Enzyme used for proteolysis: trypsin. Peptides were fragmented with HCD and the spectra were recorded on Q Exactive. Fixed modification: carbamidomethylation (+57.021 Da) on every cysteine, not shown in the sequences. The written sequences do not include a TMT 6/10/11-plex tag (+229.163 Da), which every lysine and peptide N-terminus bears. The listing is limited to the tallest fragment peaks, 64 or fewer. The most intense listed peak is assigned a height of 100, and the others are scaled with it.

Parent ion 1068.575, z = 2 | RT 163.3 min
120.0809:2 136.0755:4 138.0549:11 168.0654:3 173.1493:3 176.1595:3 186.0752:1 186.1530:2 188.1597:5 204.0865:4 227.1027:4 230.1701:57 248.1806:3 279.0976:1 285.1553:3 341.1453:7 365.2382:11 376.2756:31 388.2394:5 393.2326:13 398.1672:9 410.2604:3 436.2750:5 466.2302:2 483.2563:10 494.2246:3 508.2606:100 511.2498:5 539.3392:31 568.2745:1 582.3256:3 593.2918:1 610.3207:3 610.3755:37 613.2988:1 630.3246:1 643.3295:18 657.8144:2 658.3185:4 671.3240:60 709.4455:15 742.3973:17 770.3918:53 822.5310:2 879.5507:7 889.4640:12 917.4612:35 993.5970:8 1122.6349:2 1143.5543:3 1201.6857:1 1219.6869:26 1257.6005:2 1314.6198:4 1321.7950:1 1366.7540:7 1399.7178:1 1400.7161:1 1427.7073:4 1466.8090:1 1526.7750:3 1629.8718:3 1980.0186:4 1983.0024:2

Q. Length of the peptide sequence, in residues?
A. 14 amino acid residues.

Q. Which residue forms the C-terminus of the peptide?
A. Lysine (K).

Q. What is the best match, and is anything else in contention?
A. YDYVFPENGLVAYK (prob. 0.99)

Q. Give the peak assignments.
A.
120.0809 imm(F)
136.0755 imm(Y)
227.1027 internal-PE
230.1701 whole tag
279.0976 internal-DY
285.1553 internal-NGL
341.1453 internal-PEN
365.2382 a1
376.2756 y1
393.2326 b1
398.1672 internal-PENG
508.2606 b2
511.2498 internal-PENGL
539.3392 y2
610.3207 internal-PENGLV
610.3755 y3
643.3295 a3
671.3240 b3
709.4455 y4
742.3973 a4
770.3918 b4
822.5310 y5
879.5507 y6
889.4640 a5
917.4612 b5
993.5970 y7
1122.6349 y8
1143.5543 b7
1201.6857 y9-H2O
1219.6869 y9
1257.6005 b8
1314.6198 b9
1366.7540 y10
1399.7178 a10
1400.7161 a10 isotope
1427.7073 b10
1526.7750 b11

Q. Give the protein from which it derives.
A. Phosphomannomutase 2 (PMM2, O15305), residues 64 to 77.